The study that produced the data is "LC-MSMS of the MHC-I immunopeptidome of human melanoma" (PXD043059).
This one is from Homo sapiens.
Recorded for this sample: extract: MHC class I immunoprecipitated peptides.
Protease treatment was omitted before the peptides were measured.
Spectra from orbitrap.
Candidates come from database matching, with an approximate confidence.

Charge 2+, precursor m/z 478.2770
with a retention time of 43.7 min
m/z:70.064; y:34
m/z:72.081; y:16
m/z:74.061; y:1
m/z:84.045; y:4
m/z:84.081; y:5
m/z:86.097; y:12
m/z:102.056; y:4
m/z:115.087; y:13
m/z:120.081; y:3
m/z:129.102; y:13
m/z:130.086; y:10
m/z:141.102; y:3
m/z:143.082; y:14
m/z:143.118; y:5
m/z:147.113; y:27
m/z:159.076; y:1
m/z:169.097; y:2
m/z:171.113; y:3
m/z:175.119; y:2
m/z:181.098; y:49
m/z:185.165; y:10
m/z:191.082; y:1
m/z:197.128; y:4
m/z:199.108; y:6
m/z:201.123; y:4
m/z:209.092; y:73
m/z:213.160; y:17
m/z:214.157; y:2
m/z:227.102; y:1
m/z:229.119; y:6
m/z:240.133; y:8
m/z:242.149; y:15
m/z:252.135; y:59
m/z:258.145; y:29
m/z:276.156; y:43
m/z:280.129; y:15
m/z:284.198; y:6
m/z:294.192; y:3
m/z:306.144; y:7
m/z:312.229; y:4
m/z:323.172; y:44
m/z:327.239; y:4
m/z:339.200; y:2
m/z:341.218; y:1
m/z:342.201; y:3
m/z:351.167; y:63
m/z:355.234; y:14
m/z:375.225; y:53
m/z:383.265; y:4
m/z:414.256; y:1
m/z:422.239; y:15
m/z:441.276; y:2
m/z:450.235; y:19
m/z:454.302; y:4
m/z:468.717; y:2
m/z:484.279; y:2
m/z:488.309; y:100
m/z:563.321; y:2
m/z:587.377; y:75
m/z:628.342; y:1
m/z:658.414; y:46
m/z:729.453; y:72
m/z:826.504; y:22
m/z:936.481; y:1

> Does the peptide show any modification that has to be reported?
No modification to report.

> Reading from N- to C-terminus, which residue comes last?
K = lysine.

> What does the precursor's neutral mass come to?
Take the m/z, subtract 1.00728, multiply what remains by 2, and you get 954.539 Da.

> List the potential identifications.
EPAAVIVEK
P(correct): 99%

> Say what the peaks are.
y(1) = 147.113, y(2) = 276.156, y(3) = 375.225, y(4) = 488.309, y(5) = 587.377, y(5)(2+) = 294.192, y(6) = 658.414, y(7) = 729.453, y(8) = 826.504, b(2) = 227.102, y(1)-H2O = 129.102, y(1)-NH3 = 130.086, y(2)-H2O = 258.145, b(2)-H2O = 209.092, b(3)-H2O = 280.129, b(4)-H2O = 351.167, b(5)-H2O = 450.235, b(6)-H2O = 563.321, a(1) = 102.056, a(2) = 199.108, int AA-CO = 115.087, int PA-CO = 141.102, int AA = 143.082, int AV-CO = 143.118, int PA = 169.097, int AV = 171.113, int VI-CO = 185.165, int VE-CO = 201.123, int VI = 213.160, int VE = 229.119, int PAA = 240.133, int AAV = 242.149, int AVI = 284.198, int VIV = 312.229, int PAAV = 339.200, int IVE = 342.201, int AAVI = 355.234, int AVIV = 383.265, P immonium = 70.064, V immonium = 72.081, E-H2O immonium = 84.045, K-NH3 immonium = 84.081, L/I immonium = 86.097

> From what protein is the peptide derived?
Poly(A) polymerase gamma (PAPOLG, Q9BWT3), residues 564 to 572.

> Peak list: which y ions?
y1, y2, y3, y4, y5, y6, y7 and y8.

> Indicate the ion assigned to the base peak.
m/z 488.309 is assigned as y(4), that is, the last 4 residues (IVEK), charge 1+.